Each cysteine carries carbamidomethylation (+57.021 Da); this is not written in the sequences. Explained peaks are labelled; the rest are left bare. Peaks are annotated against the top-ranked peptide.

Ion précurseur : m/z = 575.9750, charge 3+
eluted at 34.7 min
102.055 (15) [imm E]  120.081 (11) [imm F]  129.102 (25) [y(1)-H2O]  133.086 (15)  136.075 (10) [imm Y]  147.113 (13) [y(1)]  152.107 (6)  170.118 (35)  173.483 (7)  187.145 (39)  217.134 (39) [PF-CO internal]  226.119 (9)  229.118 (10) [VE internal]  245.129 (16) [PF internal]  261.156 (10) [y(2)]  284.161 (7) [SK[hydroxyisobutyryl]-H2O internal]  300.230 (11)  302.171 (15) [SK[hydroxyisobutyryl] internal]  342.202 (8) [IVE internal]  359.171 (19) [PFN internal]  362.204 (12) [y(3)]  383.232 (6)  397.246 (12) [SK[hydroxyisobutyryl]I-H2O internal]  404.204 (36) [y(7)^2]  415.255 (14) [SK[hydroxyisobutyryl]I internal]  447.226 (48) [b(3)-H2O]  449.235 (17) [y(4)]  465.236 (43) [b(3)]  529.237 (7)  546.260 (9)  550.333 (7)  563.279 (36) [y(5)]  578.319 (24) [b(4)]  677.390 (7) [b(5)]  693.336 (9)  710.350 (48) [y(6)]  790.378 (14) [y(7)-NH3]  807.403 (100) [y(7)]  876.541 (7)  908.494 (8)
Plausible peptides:
#1 YSK[hydroxyisobutyryl]IVEIPFNSTNK: good, 90%
Modified residues: hydroxyisobutyrylation on K3
Mass error: +2.7 ppm
Explained intensity: 78%
Source protein: Sodium/potassium-transporting ATPase subunit alpha-1 (Atp1a1, Q8VDN2)
Residues: 474-487
Residues whose order the peaks leave open: Y1-K3, E6-I7

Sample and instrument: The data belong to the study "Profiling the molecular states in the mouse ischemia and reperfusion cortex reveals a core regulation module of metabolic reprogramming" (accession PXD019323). The origin of the sample is Mus musculus. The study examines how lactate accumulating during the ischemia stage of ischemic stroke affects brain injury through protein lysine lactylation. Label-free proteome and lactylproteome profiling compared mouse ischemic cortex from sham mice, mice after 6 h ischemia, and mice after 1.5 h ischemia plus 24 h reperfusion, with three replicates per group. The peptides result from digestion with trypsin. The measurements used Q Exactive Plus as the mass spectrometer and HCD for fragmentation.